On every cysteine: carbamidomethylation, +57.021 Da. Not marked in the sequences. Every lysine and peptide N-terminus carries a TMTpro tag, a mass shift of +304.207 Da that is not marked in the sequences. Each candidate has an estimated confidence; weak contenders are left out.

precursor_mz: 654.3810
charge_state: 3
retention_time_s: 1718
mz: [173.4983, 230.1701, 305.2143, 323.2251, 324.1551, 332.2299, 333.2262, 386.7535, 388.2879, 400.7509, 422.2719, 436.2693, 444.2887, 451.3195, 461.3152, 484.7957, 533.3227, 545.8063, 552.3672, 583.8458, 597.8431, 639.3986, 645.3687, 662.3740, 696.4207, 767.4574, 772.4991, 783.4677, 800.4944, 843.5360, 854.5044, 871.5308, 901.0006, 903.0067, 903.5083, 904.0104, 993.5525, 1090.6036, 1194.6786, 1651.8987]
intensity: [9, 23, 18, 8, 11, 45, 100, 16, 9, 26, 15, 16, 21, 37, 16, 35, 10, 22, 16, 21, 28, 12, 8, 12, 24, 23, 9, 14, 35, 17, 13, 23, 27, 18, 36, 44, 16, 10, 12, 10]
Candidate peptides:
- RPLEAPPEAGSTK, 0.99
Mods: only the fixed ones | Calculated monoisotopic mass: 1960.1239 Da | Intensity explained: 51% | Cleavages seen: 10 of 12 | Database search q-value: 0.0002 | From protein: RNA-binding protein Nova-1 (Nova1, Q80WA4) | Measured neutral mass: 1960.121 Da | Residues whose order the peaks leave open: P2-E4
Ions assigned:
  305.2143 tag ion
  324.1551 int PPE
  400.7509 b4^2+
  436.2693 b5^2+
  451.3195 y1
  461.3152 b1
  484.7957 b6^2+
  533.3227 b7^2+
  545.8063 y8^2+
  552.3672 y2
  597.8431 b8^2+
  639.3986 y3
  696.4207 y4
  767.4574 y5
  772.4991 a4
  783.4677 b4-NH3
  800.4944 b4
  843.5360 a5
  854.5044 b5-NH3
  871.5308 b5
  993.5525 y7
  1090.6036 y8
  1194.6786 b8

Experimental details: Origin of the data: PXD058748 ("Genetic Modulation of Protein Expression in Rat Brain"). Sample species: Rattus norvegicus. Protein cleavage by trypsin. Acquisition: HCD on Orbitrap Fusion.